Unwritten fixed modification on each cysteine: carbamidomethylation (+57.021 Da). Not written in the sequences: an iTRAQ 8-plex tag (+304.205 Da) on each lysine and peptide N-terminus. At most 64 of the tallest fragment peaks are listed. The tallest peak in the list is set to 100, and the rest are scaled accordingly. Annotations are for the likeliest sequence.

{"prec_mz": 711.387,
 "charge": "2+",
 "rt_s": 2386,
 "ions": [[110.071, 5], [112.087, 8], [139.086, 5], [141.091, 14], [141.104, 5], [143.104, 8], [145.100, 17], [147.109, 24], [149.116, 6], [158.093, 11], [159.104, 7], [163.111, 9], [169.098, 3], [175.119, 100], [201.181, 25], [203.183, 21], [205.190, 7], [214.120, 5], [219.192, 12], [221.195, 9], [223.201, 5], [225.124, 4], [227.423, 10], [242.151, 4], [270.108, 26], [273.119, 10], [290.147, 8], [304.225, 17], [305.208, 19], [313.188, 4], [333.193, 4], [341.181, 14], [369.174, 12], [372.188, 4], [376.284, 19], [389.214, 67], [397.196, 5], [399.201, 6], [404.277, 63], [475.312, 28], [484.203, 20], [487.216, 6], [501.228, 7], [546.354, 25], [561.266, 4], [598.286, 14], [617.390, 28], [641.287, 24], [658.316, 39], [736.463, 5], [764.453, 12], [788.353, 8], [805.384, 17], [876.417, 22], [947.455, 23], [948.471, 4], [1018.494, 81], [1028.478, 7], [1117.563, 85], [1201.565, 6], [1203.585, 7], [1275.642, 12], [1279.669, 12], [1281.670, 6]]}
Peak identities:
112.087: imm. R-NH3
158.093: y1-NH3
175.119: y1
214.120: internal AAA
270.108: internal PGD
273.119: y2-NH3
290.147: y2
369.174: internal PGDV
372.188: y3-NH3
376.284: a1
389.214: y3
404.277: b1
475.312: b2
484.203: internal PGDVD
487.216: y4-NH3
501.228: y10-NH3²⁺
546.354: b3
561.266: y5
617.390: b4
641.287: y6-NH3
658.316: y6
736.463: a5
764.453: b5
788.353: y7-NH3
805.384: y7
876.417: y8
947.455: y9
1018.494: y10
Candidate: VAAAFPGDVDR (0.99)
PTMs: only the fixed ones
Elemental formula: C56[13C]7H100N17[15N]O19
Calculated monoisotopic mass: 1420.7617 Da
Bond coverage: 9 of 10
Precursor neutral mass: 1420.759 Da
Residues the ladder does not order: G7-D8

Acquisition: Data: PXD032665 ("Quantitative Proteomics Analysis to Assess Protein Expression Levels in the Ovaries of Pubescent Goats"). The origin of the sample is Capra hircus. Experimental condition: strain: Anhui white goat; material: ovary; itraq mix: prepubertal and pubertal ovaries. enzyme=trypsin. Acquired on Q Exactive HF.